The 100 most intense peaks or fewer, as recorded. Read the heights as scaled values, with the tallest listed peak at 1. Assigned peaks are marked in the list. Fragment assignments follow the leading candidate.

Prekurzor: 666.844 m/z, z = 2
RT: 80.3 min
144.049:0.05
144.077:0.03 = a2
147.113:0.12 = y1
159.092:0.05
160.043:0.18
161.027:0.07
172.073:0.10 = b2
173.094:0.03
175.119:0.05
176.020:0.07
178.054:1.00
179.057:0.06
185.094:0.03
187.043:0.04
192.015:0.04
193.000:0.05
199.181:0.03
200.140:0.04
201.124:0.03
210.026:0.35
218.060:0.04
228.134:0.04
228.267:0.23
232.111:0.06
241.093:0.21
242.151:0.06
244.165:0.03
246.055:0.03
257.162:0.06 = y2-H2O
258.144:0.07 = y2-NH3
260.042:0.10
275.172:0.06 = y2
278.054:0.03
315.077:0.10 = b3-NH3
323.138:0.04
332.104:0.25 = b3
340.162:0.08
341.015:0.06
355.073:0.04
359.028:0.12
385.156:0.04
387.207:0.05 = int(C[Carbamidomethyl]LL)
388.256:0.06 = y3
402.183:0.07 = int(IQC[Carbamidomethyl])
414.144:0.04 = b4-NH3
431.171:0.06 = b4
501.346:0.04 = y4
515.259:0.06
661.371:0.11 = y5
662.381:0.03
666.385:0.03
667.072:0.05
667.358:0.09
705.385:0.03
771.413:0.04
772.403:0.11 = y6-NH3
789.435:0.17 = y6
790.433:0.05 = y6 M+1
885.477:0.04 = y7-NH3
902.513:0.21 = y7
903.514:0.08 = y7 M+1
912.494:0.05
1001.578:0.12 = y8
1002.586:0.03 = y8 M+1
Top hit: NGC[Carbamidomethyl]VIQC[Carbamidomethyl]LLQK, very high
Modifications: carbamidomethylation on C3 and carbamidomethylation on C7
Formula: C55H97N17O17S2
Monoisotopic mass: 1331.6690 Da
Matched intensity: 35%
Backbone bonds with an ion: 9 of 10
Measured neutral mass: 1331.673 Da

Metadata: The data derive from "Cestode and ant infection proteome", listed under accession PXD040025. Sample origin: Temnothorax nylanderi. Haemolymph in ammonium bicarbonate, reduced (DTT), alkylated (iodoacetamide), LysC/trypsin digested, C18 StageTip; nanoLC 50 cm C18, 90 min gradient, Orbitrap Exploris 480 Top20 DDA with HCD. For digestion, trypsin was used. The fragmentation method was HCD.